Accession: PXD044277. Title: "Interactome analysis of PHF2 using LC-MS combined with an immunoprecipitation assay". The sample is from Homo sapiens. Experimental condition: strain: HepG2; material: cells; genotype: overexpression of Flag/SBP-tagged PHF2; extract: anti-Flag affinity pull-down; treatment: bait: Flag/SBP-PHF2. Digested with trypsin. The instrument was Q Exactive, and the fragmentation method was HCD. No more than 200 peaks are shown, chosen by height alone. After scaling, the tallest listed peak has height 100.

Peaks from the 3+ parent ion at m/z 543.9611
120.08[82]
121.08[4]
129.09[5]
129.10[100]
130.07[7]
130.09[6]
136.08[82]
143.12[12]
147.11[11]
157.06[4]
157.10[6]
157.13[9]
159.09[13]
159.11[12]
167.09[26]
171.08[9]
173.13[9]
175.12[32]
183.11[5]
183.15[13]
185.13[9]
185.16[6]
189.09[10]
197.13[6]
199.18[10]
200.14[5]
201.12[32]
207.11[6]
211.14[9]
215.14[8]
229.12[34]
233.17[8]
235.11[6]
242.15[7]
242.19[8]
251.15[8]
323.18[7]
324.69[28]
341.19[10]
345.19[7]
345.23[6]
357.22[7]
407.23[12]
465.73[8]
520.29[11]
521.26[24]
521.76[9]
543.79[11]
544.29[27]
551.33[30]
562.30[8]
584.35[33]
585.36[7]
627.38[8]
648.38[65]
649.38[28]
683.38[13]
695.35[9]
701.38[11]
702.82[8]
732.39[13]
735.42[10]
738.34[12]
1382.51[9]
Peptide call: LKDLFDYSPPLH[+57.0215]K, 0.90
Precursor mass error: +3.2 ppm
Matched intensity: 44%
Bonds covered: 8 of 12
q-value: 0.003
Protein match: Bcl-2-associated transcription factor 1 (BCLAF1, Q9NYF8)
Taxon: Homo sapiens
Precursor neutral mass: 1628.861 Da
Residues the ladder does not order: L1-K2, L4-D6, P10-L11
Fragment ions: 120.08 [imm F] | 121.08 [imm F M+1] | 129.10 [y1-H2O] | 130.09 [y1-NH3] | 136.08 [imm Y] | 147.11 [y1] | 242.19 [b2] | 323.18 [y2-H2O] | 324.69 [y5++] | 341.19 [y2] | 357.22 [b3] | 551.33 [y4] | 648.38 [y5] | 732.39 [b6] | 735.42 [y6]